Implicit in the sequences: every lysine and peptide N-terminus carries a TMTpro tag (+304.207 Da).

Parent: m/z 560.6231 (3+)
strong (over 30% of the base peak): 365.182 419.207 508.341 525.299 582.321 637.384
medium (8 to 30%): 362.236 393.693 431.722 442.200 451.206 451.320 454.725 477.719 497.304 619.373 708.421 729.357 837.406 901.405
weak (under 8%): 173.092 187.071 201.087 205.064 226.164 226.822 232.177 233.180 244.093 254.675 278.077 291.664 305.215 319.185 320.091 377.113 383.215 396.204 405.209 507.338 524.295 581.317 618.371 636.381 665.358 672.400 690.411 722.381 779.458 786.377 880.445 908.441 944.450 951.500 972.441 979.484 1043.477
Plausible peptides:
- GYGM[+15.9949]GDAAEGK, 99%
PTMs: oxidation on M4; Calculated mass: 1678.8482 Da; Error: -0.4 ppm; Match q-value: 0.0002; Neutral mass: 1678.847 Da
Peak identities: 173.09 int. AE-CO, 187.07 int. DA, 201.09 int. AE, 205.06 int. GM[+15.9949], 226.16 y1++, 244.09 int. GDA, 254.68 y2++, 305.22 intact tag, 320.09 int. M[+15.9949]GD, 362.24 b1+, 377.11 int. GM[+15.9949]GD, 451.32 y1+, 497.30 a2+, 508.34 y2+, 525.30 b2+, 582.32 b3+, 619.37 y3-H2O+, 637.38 y3+, 665.36 b4-CH4SO+, 690.41 y4-H2O+, 708.42 y4+, 722.38 b5-CH4SO+, 729.36 b4+, 779.46 y5+, 786.38 b5+, 837.41 b6-CH4SO+, 901.41 b6+, 908.44 b7-CH4SO+, 944.45 a7+, 951.50 y7+, 972.44 b7+, 979.48 b8-CH4SO+, 1043.48 b8+

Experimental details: The protease here was trypsin. The instrument was Orbitrap Fusion Lumos.